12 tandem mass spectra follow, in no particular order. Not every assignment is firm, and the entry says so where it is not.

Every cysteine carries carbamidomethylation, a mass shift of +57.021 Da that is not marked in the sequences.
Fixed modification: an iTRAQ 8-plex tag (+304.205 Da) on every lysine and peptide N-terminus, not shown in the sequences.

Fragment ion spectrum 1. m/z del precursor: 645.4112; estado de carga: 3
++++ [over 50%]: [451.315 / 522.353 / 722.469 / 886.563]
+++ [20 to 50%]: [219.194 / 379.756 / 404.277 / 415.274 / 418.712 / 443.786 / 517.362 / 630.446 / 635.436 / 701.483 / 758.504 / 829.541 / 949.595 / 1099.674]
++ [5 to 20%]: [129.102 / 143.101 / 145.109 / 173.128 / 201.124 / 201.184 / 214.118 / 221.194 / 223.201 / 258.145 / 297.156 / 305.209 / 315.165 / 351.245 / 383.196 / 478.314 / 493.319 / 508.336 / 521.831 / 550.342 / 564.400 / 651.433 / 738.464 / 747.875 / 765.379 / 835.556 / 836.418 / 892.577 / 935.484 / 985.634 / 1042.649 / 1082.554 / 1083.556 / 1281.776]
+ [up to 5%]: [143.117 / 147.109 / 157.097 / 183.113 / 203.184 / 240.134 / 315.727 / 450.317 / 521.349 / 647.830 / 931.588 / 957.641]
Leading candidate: VLIAGAGVGGLSLAK 0.99
Modified residues: only the fixed ones; Formula: C74[13C]14H156N22[15N]2O23; Calculated mass: 1933.2186 Da; From protein: Zeaxanthin epoxidase (ZEP3, B7FUR7); Precursor neutral mass: 1933.212 Da; Order taken from the database: none
Fragment annotation: 129.102 -> internal-GV-CO; 157.097 -> internal-GV; 173.128 -> internal-LS-CO; 183.113 -> internal-LS-H2O; 201.124 -> internal-LS; 214.118 -> internal-GVG; 240.134 -> internal-GLS-H2O; 258.145 -> internal-GLS; 305.209 -> whole tag; 315.165 -> internal-GGLS; 404.277 -> b_1; 451.315 -> y_1; 517.362 -> b_2; 522.353 -> y_2; 630.446 -> b_3; 635.436 -> y_3; 701.483 -> b_4; 722.469 -> y_4; 758.504 -> b_5; 829.541 -> b_6; 835.556 -> y_5; 886.563 -> b_7; 892.577 -> y_6; 931.588 -> y_7-H2O; 949.595 -> y_7; 957.641 -> a_8; 985.634 -> b_8; 1042.649 -> b_9; 1099.674 -> b_10; 1281.776 -> b_12-H2O

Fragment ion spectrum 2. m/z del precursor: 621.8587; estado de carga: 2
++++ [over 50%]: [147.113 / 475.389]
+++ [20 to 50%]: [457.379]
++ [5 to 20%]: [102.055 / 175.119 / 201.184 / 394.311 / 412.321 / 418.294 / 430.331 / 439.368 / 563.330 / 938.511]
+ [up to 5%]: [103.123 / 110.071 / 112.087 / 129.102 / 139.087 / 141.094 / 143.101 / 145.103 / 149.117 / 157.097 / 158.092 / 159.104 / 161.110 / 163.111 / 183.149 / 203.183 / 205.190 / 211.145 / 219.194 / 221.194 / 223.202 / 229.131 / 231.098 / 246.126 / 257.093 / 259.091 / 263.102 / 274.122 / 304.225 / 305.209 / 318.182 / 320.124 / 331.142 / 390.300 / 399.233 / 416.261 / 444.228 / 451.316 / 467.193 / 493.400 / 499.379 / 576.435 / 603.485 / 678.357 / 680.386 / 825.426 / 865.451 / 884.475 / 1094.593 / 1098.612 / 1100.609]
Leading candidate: LFDFGLAR 0.45 / IFDFGLAR 0.45
Precursor neutral mass: 1241.703 Da
Fragment annotation (first sequence): 112.087 -> R-NH3 immonium; 158.092 -> y_1-NH3; 175.119 -> y_1; 229.131 -> y_2-NH3; 390.300 -> a_1; 399.233 -> y_4-NH3; 416.261 -> y_4; 418.294 -> b_1; 563.330 -> y_5; 678.357 -> y_6; 680.386 -> b_3; 825.426 -> y_7; 884.475 -> b_5

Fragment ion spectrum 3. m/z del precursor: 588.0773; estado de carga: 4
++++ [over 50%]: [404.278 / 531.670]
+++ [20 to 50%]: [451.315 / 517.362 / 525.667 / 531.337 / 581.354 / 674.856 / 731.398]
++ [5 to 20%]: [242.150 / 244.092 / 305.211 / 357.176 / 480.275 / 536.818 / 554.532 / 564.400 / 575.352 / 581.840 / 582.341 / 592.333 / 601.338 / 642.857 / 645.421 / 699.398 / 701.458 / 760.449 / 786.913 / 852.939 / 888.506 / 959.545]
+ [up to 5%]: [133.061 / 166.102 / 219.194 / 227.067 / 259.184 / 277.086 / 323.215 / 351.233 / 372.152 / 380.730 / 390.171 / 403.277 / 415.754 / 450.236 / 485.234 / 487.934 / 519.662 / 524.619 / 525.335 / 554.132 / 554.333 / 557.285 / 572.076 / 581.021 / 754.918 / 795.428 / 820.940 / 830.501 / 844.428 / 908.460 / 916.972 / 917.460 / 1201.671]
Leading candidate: VIQDQIM[+15.9949]ELEEHIK 0.99
Modified residues: oxidation on M7; Formula: C89[13C]14H173N25[15N]2O32S; Calculated mass: 2348.2871 Da; From protein: Uncharacterized protein (PTTT1_LOCUS3640, A0A8J9X0G5); Precursor neutral mass: 2348.280 Da; Order taken from the database: none
Fragment annotation: 242.150 -> internal-IQ; 244.092 -> internal-QD; 277.086 -> internal-M[+15.9949]E; 305.211 -> whole tag; 351.233 -> y_3^2+; 357.176 -> internal-IQD; 372.152 -> internal-QDQ; 390.171 -> internal-IM[+15.9949]E; 404.278 -> b_1; 415.754 -> y_4^2+; 450.236 -> y_8^3+; 451.315 -> y_1; 480.275 -> y_5^2+; 485.234 -> internal-IQDQ; 487.934 -> y_9^3+; 517.362 -> b_2; 536.818 -> y_6^2+; 564.400 -> y_2; 572.076 -> precursor-CH4SO^4+; 592.333 -> y_7-H2O^2+; 601.338 -> y_7^2+; 642.857 -> y_8-CH4SO^2+; 645.421 -> b_3; 674.856 -> y_8^2+; 699.398 -> y_9-CH4SO^2+; 701.458 -> y_3; 731.398 -> y_9^2+; 760.449 -> b_4; 786.913 -> y_10-NH3^2+; 795.428 -> y_10^2+; 820.940 -> y_11-CH4SO^2+; 830.501 -> y_4; 844.428 -> y_11-NH3^2+; 852.939 -> y_11^2+; 888.506 -> b_5; 908.460 -> y_12-NH3^2+; 916.972 -> y_12^2+; 959.545 -> y_5; 1201.671 -> y_7

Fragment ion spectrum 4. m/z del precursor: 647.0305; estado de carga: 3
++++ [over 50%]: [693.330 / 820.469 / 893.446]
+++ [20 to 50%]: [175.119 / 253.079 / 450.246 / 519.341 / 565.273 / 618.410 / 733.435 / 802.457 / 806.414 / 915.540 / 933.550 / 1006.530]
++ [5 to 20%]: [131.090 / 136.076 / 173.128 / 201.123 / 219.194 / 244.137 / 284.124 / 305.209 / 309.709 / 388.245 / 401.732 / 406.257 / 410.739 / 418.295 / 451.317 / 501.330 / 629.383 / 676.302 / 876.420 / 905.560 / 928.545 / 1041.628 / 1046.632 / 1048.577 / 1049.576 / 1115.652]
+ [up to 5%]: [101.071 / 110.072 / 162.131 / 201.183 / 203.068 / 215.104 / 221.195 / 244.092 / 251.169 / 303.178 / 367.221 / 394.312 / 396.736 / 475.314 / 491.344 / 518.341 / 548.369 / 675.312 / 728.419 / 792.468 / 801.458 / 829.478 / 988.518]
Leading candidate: TIVDSLLSLQDFQR 0.99
Modified residues: only the fixed ones; Formula: C79[13C]7H143N22[15N]O27; Calculated mass: 1938.0729 Da; From protein: Alcohol dehydrogenase (ADH_1, B7G307); Precursor neutral mass: 1938.070 Da; Order taken from the database: none
Fragment annotation: 101.071 -> Q immonium; 173.128 -> internal-SL-CO; 175.119 -> y_1; 201.123 -> internal-SL; 203.068 -> internal-DS; 215.104 -> internal-VD; 244.092 -> internal-QD; 303.178 -> y_2; 406.257 -> b_1; 450.246 -> y_3; 491.344 -> a_2; 501.330 -> b_2-H2O; 519.341 -> b_2; 565.273 -> y_4; 618.410 -> b_3; 675.312 -> y_5-H2O; 676.302 -> y_5-NH3; 693.330 -> y_5; 733.435 -> b_4; 802.457 -> b_5-H2O; 806.414 -> y_6; 820.469 -> b_5; 876.420 -> y_7-NH3; 893.446 -> y_7; 905.560 -> a_6; 915.540 -> b_6-H2O; 933.550 -> b_6; 988.518 -> y_8-H2O; 1006.530 -> y_8; 1046.632 -> b_7; 1115.652 -> b_8-H2O

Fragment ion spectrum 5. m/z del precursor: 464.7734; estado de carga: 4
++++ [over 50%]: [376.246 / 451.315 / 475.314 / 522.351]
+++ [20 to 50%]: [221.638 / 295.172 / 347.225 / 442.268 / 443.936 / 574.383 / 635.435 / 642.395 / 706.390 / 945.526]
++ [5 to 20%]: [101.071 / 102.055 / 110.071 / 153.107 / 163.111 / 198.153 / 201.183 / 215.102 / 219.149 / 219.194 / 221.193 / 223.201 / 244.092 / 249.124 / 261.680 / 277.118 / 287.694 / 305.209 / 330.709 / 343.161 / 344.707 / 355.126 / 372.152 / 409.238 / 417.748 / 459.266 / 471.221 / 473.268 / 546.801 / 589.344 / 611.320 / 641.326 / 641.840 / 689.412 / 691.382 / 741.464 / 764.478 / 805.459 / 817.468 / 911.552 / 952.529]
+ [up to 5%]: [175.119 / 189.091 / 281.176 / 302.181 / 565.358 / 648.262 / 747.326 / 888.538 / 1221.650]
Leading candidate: AVVDQQFELAK 0.99
Modified residues: only the fixed ones; Formula: C70[13C]14H138N20[15N]2O24; Calculated mass: 1855.0665 Da; From protein: fructose-bisphosphate aldolase (fba1, Q5QD42); Precursor neutral mass: 1855.064 Da; Order taken from the database: none
Fragment annotation: 101.071 -> Q immonium; 102.055 -> E immonium; 215.102 -> internal-VD; 244.092 -> internal-DQ; 249.124 -> internal-FE-CO; 261.680 -> y_2^2+; 277.118 -> internal-FE; 305.209 -> whole tag; 343.161 -> internal-VDQ; 372.152 -> internal-DQQ; 376.246 -> b_1; 451.315 -> y_1; 471.221 -> internal-VDQQ; 475.314 -> b_2; 522.351 -> y_2; 574.383 -> b_3; 635.435 -> y_3; 641.840 -> y_8^2+; 689.412 -> b_4; 691.382 -> y_9^2+; 764.478 -> y_4; 817.468 -> b_5; 911.552 -> y_5; 945.526 -> b_6; 1221.650 -> b_8

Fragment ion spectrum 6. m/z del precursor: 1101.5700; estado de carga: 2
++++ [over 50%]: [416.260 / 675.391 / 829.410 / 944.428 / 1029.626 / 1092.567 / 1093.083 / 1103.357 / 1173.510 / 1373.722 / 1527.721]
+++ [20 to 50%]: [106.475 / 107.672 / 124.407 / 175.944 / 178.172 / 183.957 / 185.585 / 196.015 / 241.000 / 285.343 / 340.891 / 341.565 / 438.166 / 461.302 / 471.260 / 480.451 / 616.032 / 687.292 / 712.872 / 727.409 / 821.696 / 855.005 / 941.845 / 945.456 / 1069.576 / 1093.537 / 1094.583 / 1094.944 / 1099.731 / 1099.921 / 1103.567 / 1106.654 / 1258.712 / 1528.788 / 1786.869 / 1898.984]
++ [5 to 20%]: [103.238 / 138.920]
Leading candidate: GVVDQLIGGDDNPSDAGLR 0.90
Modified residues: only the fixed ones; Formula: C85[13C]7H152N27[15N]O34; Calculated mass: 2201.1231 Da; From protein: AAA+ ATPase domain-containing protein (PTTT1_LOCUS27488, A0A8J9T7K3); Precursor neutral mass: 2201.125 Da; Order taken from the database: G1-V2, V3-D4, Q5-I7, G8-D10, N12-D15, A16-R19
Fragment annotation: 416.260 -> y_4; 461.302 -> b_2; 675.391 -> b_4; 829.410 -> y_8; 944.428 -> y_9; 1029.626 -> b_7; 1092.567 -> precursor-H2O^2+; 1173.510 -> y_12; 1258.712 -> b_10; 1373.722 -> b_11; 1527.721 -> y_15; 1786.869 -> b_15

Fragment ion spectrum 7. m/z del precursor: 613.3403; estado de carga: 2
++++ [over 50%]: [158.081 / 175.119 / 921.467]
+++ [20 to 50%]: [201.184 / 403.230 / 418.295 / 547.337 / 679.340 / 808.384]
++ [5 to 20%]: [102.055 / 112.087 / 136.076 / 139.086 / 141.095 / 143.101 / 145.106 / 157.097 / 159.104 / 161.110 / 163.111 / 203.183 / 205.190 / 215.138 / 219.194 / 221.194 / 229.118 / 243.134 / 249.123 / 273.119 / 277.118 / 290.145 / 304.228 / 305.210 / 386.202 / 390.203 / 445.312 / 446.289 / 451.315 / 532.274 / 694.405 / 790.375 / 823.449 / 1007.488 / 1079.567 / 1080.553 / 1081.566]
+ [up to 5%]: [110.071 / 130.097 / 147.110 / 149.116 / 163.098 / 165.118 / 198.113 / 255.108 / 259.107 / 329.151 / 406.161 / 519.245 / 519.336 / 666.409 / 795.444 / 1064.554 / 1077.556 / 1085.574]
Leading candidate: LEFELDR 0.99
Modified residues: only the fixed ones; Formula: C48[13C]7H88N13[15N]O17; Calculated mass: 1224.6657 Da; From protein: Uncharacterized protein (PHATR_46709, B5Y3J3); Precursor neutral mass: 1224.666 Da; Order taken from the database: none
Fragment annotation: 102.055 -> E immonium; 112.087 -> R-NH3 immonium; 175.119 -> y_1; 273.119 -> y_2-NH3; 290.145 -> y_2; 305.210 -> whole tag; 386.202 -> y_3-NH3; 390.203 -> internal-FEL; 403.230 -> y_3; 406.161 -> internal-EFE; 418.295 -> b_1; 519.245 -> internal-EFEL; 532.274 -> y_4; 547.337 -> b_2; 666.409 -> a_3; 679.340 -> y_5; 694.405 -> b_3; 790.375 -> y_6-H2O; 808.384 -> y_6; 823.449 -> b_4

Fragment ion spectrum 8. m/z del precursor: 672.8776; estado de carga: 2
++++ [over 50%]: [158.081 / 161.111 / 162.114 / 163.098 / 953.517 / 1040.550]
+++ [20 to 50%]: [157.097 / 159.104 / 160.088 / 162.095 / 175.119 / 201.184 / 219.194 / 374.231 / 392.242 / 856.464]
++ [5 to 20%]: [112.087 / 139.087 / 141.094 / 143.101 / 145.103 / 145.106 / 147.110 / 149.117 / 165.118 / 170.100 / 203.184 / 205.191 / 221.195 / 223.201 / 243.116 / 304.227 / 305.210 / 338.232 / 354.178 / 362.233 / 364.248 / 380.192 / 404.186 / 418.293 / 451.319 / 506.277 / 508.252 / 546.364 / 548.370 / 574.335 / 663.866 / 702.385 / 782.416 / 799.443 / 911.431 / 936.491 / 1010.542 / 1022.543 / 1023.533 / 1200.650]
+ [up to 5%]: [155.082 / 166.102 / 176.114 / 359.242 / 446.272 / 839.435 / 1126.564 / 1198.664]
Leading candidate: SPGPGAQSALR 0.99
Modified residues: only the fixed ones; Formula: C50[13C]7H97N18[15N]O18; Calculated mass: 1343.7464 Da; From protein: 40S ribosomal protein S14 (PHATRDRAFT_50886, B7FXK9); Precursor neutral mass: 1343.741 Da; Order taken from the database: G5-A6, A9-L10
Fragment annotation: 112.087 -> R-NH3 immonium; 175.119 -> y_1; 305.210 -> whole tag; 354.178 -> internal-PGAQ; 359.242 -> y_3; 364.248 -> a_1; 380.192 -> internal-PGPGA; 392.242 -> b_1; 446.272 -> y_4; 508.252 -> internal-PGPGAQ; 574.335 -> y_5; 702.385 -> y_7; 782.416 -> y_8-NH3; 799.443 -> y_8; 839.435 -> y_9-NH3; 856.464 -> y_9; 936.491 -> y_10-NH3; 953.517 -> y_10

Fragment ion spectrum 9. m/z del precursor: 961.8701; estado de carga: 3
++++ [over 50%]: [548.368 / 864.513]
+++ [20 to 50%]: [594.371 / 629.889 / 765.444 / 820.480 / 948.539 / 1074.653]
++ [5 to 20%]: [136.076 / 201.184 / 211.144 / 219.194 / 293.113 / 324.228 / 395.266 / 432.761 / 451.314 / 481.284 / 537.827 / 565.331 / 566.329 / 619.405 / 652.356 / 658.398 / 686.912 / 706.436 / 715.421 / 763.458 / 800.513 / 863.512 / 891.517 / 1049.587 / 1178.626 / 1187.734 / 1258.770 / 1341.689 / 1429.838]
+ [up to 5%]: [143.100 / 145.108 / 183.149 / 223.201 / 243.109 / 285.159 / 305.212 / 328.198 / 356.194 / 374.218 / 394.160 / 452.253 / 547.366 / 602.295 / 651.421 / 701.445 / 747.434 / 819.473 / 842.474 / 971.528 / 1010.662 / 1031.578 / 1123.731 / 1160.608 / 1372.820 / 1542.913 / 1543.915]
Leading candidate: M[+15.9949]LSIVPLLAGGGLYETGAGGSAPK 0.99
Modified residues: oxidation on M1; Formula: C115[13C]14H215N31[15N]2O38S; Calculated mass: 2882.6037 Da; From protein: Isocitrate dehydrogenase (NADP(+)) (PHATRDRAFT_45017, B7FVA8); Precursor neutral mass: 2882.588 Da; Order taken from the database: M1-L2, P6-L7
Fragment annotation: 136.076 -> Y immonium; 183.149 -> internal-PL-CO; 211.144 -> internal-PL; 243.109 -> internal-AGGG; 293.113 -> internal-YE; 305.212 -> whole tag; 324.228 -> internal-PLL; 394.160 -> internal-YET; 395.266 -> internal-PLLA; 451.314 -> y_1; 548.368 -> y_2; 565.331 -> b_2; 619.405 -> y_3; 652.356 -> b_3; 701.445 -> b_4-CH4SO; 706.436 -> y_4; 747.434 -> b_4-H2O; 763.458 -> y_5; 765.444 -> b_4; 800.513 -> b_5-CH4SO; 820.480 -> y_6; 864.513 -> b_5; 891.517 -> y_7; 948.539 -> y_8; 1031.578 -> y_9-H2O; 1049.587 -> y_9; 1074.653 -> b_7; 1123.731 -> b_8-CH4SO; 1160.608 -> y_10-H2O; 1178.626 -> y_10; 1187.734 -> b_8; 1258.770 -> b_9; 1341.689 -> y_11; 1372.820 -> b_11; 1429.838 -> b_12; 1542.913 -> b_13; 1543.915 -> b_13 iso1

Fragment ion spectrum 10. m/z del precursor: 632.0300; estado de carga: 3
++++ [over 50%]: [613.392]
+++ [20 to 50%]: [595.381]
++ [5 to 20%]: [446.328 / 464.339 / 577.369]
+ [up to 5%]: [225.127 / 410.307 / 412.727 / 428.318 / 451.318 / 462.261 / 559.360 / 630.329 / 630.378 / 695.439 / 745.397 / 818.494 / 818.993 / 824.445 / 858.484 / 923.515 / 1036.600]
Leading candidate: FGTVDVLINNAGITR 0.90
Modified residues: only the fixed ones; Formula: C77[13C]7H140N23[15N]O25; Calculated mass: 1893.0627 Da; From protein: 3-oxoacyl-[acyl-carrier-protein] reductase (FABG, B7G1R8); Precursor neutral mass: 1893.068 Da; Order taken from the database: F1-D5, N9-R15
Fragment annotation: 745.397 -> y_7; 824.445 -> b_5; 858.484 -> y_8; 923.515 -> b_6; 1036.600 -> b_7

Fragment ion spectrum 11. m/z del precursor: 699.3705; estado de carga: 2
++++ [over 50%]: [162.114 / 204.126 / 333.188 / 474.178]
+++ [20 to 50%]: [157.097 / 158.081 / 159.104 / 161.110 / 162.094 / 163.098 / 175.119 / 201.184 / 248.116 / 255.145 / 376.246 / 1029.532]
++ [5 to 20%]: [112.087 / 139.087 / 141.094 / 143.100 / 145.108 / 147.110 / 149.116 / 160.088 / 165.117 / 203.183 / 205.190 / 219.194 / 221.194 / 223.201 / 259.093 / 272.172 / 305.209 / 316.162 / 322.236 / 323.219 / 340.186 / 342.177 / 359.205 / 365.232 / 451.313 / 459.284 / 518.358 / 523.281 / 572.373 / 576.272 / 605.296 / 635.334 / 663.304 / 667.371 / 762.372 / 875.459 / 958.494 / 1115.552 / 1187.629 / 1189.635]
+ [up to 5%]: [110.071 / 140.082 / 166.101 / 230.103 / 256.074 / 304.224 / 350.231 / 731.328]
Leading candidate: AM[+15.9949]IVSGADGTR 0.99
Modified residues: oxidation on M2; Formula: C50[13C]7H100N17[15N]O20S; Calculated mass: 1396.7287 Da; From protein: Superoxide dismutase copper/zinc binding domain-containing protein (PHATRDRAFT_48901, B7G8S9); Precursor neutral mass: 1396.726 Da; Order taken from the database: G6-D8, G9-T10
Fragment annotation: 112.087 -> R-NH3 immonium; 175.119 -> y_1; 316.162 -> y_3-NH3; 333.188 -> y_3; 376.246 -> b_1; 459.284 -> b_2-CH4SO; 523.281 -> b_2; 572.373 -> b_3-CH4SO; 576.272 -> y_6; 663.304 -> y_7; 667.371 -> precursor-CH4SO^2+; 762.372 -> y_8; 875.459 -> y_9; 958.494 -> y_10-CH4SO

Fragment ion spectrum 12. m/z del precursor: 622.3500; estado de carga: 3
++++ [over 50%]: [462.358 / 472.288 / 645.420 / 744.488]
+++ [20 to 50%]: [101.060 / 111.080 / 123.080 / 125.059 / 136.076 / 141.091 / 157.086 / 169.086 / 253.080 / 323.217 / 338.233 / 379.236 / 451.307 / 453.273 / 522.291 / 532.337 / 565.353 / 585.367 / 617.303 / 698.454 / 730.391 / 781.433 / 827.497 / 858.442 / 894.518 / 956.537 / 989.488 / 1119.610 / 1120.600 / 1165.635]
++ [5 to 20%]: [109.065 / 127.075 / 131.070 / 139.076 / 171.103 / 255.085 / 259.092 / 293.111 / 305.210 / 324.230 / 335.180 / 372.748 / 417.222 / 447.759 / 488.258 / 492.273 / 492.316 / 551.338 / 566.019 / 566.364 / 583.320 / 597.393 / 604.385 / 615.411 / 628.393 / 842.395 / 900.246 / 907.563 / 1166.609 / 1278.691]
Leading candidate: FVTELLQLEAGANR 0.90
Modified residues: only the fixed ones; Formula: C76[13C]7H137N22[15N]O25; Calculated mass: 1864.0361 Da; From protein: Uncharacterized protein (PTTT1_LOCUS22169, A0A8J9X2B5); Precursor neutral mass: 1864.028 Da; Order taken from the database: F1-E4, G11-R14
Fragment annotation: 417.222 -> y_4; 488.258 -> y_5; 617.303 -> y_6; 730.391 -> y_7; 781.433 -> b_4; 858.442 -> y_8; 894.518 -> b_5

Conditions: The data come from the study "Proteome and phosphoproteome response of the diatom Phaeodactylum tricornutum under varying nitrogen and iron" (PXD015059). Source species: Phaeodactylum tricornutum. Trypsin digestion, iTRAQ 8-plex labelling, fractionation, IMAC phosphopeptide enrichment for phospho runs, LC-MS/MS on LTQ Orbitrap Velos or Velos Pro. The digesting enzyme was trypsin. Tandem mass spectra were obtained on LTQ Orbitrap Velos.